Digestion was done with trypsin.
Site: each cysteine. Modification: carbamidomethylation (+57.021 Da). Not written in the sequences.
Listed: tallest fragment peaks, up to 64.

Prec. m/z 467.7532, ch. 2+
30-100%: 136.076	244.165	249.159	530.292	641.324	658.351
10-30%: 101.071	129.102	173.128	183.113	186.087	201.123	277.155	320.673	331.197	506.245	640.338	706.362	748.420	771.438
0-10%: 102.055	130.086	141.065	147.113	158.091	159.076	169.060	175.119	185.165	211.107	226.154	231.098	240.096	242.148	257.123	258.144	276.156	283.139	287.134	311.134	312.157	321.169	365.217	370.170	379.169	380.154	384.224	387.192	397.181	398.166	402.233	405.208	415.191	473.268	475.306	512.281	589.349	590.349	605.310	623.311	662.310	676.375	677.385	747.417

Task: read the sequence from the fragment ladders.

Since the precursor at m/z 467.7532 has charge 2+, its neutral mass is 933.492 Da.

The y ions, taken from the C-terminus, build up from water plus a proton (19.018):
y1 147.113: +128.095 = K
y2 244.165: +97.052 = P
y3 331.197: +87.032 = S
y4 402.233: +71.036 = A
y5 473.268: +71.035 = A
y6 530.292: +57.024 = G
y7 658.351: +128.059 = Q
y8 771.438: +113.087 = L/I
Subtracting the last y ion from MH+: 163.06 = Y

Reading from the N-terminal end, the b series starts at a proton (1.007):
b2 277.155: +276.148 = a gap that may be L/I + Y (this step gives no order)
b3 405.208: +128.053 = Q

Sequence matched: YIQGAASPK (theoretical mass 933.492 Da). Telling L from I takes more than these masses.

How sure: 99%
Identified fragments: 101.071 = imm Q, 129.102 = y1-H2O, 130.086 = y1-NH3, 136.076 = imm Y, 141.065 = int AS-H2O, 147.113 = y1, 158.091 = int QG-CO, 159.076 = int AS, 186.087 = int QG, 226.154 = y2-H2O, 242.148 = int IQ, 244.165 = y2, 249.159 = a2, 257.123 = int QGA, 277.155 = b2, 287.134 = int GAAS, 320.673 = y7-H2O(2+), 321.169 = y7-NH3(2+), 331.197 = y3, 384.224 = y4-H2O, 402.233 = y4, 405.208 = b3, 473.268 = y5, 512.281 = y6-H2O, 530.292 = y6, 640.338 = y7-H2O, 641.324 = y7-NH3, 658.351 = y7, 771.438 = y8